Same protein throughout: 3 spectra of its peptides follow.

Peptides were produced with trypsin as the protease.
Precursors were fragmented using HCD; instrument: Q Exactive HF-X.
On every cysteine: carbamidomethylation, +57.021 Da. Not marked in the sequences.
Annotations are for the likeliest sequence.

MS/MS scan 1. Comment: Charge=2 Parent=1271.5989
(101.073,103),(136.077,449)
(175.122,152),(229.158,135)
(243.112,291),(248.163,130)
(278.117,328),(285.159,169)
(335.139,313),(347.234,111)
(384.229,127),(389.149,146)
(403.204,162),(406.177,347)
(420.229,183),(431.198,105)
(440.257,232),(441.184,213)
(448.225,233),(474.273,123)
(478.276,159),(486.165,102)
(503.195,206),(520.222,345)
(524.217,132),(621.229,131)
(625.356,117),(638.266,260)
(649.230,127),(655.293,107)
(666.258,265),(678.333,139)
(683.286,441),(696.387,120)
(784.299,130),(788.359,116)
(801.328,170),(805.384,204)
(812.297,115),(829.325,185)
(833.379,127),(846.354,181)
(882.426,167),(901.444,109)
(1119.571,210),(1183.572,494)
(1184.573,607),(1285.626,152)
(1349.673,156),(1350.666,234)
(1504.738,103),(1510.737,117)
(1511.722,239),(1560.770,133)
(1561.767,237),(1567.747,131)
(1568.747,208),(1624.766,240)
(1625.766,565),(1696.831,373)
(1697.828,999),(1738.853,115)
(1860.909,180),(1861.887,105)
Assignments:
* 101.073 = Q immonium
* 136.077 = Y immonium
* 248.163 = y2
* 278.117 = b2
* 347.234 = y3
* 389.149 = b3-NH3
* 406.177 = b3
* 441.184 = int NYY
* 478.276 = y4
* 503.195 = b4-NH3
* 520.222 = b4
* 655.293 = a5
* 666.258 = b5-NH3
* 683.286 = b5
* 696.387 = y6
* 829.325 = b6-NH3
* 846.354 = b6
* 1349.673 = y12
* 1350.666 = y12 13C
* 1696.831 = y15
Ranked matches:
* YNQNYYPSYGFANTYAFMVTK: 0.90
Likely interfering peptide: YNGLVEEIGGPETPGFGFGM[Oxidation]GLER (2+), giving y1 175.122, b3 335.139, b4 448.225, y4 474.273, y6 678.333, b7 805.384, y8 882.426, y11 1183.572, y15 1567.747, y16 1624.766

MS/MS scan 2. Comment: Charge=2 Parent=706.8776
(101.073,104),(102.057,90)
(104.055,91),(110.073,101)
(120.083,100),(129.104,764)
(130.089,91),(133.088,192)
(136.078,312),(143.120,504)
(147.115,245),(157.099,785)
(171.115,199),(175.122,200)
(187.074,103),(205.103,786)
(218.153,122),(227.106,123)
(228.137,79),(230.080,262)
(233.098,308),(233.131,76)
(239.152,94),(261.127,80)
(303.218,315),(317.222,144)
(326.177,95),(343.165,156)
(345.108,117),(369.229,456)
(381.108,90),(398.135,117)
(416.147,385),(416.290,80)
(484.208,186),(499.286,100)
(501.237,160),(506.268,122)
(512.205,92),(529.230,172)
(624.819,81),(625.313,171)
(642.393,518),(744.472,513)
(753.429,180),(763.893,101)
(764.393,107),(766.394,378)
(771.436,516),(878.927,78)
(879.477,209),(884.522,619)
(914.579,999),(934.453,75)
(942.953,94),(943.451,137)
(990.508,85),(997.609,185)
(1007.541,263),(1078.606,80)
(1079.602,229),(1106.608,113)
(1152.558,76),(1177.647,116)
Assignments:
* 102.057 = E immonium
* 129.104 = y1-H2O
* 130.089 = y1-NH3
* 147.115 = y1
* 187.074 = b2
* 218.153 = y2
* 317.222 = y3
* 326.177 = int PEV
* 343.165 = int NDL
* 345.108 = int DND
* 398.135 = b4-H2O
* 416.147 = b4
* 416.290 = y4
* 501.237 = a5
* 512.205 = b5-NH3
* 529.230 = b5
* 642.393 = y6
* 753.429 = y7-H2O
* 771.436 = y7
* 884.522 = y8
* 997.609 = y9
Ranked matches:
* ADNDLIEPEVVAK: 0.99

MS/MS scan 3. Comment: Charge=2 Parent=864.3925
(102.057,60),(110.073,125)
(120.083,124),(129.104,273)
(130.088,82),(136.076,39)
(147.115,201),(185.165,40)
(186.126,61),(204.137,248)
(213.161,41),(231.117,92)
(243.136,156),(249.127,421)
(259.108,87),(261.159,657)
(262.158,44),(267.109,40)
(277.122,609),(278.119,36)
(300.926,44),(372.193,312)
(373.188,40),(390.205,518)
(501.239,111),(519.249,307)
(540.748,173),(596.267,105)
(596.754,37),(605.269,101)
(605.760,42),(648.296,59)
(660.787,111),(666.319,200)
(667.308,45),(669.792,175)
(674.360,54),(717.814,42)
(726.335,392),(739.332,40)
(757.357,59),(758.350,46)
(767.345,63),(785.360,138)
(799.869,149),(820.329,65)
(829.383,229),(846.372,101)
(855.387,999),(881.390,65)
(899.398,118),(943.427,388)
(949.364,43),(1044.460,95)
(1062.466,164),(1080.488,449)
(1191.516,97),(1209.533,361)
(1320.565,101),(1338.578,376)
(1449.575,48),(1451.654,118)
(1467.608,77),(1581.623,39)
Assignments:
* 102.057 = a1
* 110.073 = H immonium
* 120.083 = F immonium
* 129.104 = y1-H2O
* 130.088 = y1-NH3
* 136.076 = Y immonium
* 147.115 = y1
* 186.126 = y2-H2O
* 204.137 = y2
* 243.136 = int LE
* 249.127 = a2
* 259.108 = b2-H2O
* 261.159 = y3
* 277.122 = b2
* 278.119 = int NY
* 372.193 = b3-H2O
* 390.205 = b3
* 501.239 = b4-H2O
* 519.249 = b4
* 540.748 = y9^2+
* 596.267 = b9-H2O^2+
* 596.754 = b9-NH3^2+
* 605.269 = b9^2+
* 648.296 = b5
* 660.787 = b10-H2O^2+
* 666.319 = y6
* 669.792 = b10^2+
* 717.814 = y12-NH3^2+
* 726.335 = y12^2+
* 757.357 = a6
* 767.345 = b6-H2O
* 785.360 = b6
* 799.869 = y13^2+
* 829.383 = y7
* 855.387 = p-H2O^2+
* 881.390 = b7-H2O
* 899.398 = b7
* 943.427 = y8
* 1044.460 = b8-H2O
* 1062.466 = b8
* 1080.488 = y9
* 1191.516 = b9-H2O
* 1209.533 = b9
* 1320.565 = b10-H2O
* 1338.578 = b10
* 1451.654 = y12
* 1467.608 = b11
Ranked matches:
* EFLEEHNYFEEGGK: 0.99

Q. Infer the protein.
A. Osmoprotectant ABC transporter substrate-binding protein (RAK27_17100, A0AAW9JYI0, Carnobacterium maltaromaticum).

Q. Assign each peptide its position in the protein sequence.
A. YNQNYYPSYGFANTYAFMVTK (123-143), ADNDLIEPEVVAK (281-293), EFLEEHNYFEEGGK (294-307).

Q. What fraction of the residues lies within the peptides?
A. The coverage comes to 48 of 307 residues, or 16%.